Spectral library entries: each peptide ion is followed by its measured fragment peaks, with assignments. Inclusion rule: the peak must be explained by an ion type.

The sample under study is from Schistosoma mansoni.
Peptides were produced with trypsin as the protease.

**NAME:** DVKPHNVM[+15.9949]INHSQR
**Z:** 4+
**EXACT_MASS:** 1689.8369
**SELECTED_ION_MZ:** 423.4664
Peak m/z,abundance,ion
175.1191,237,y(1)
186.1237,145,internal-NV-28
187.1078,999,a(2)
207.1236,34,internal-PH-28
214.1193,35,internal-NV
216.0976,46,internal-SQ
224.1144,24,internal-HN-28
226.1552,137,internal-KP
235.1189,304,internal-PH
252.1093,95,internal-HN
303.1778,144,y(2)
349.1625,56,internal-PHN
363.2136,78,internal-KPH
372.1987,31,y(3)-18
390.2092,589,y(3)
448.2310,71,internal-PHNV
527.2692,371,y(4)
559.2957,35,b(5)-18
624.2906,52,y(5)-17
641.3101,443,y(5)
708.3504,39,internal-PHNVM[+15.9949]I
754.3941,171,y(6)
837.4343,109,y(7)-64
901.4297,49,y(7)
936.4950,46,y(8)-64
1050.5435,78,b(9)
Reliability: high, 99%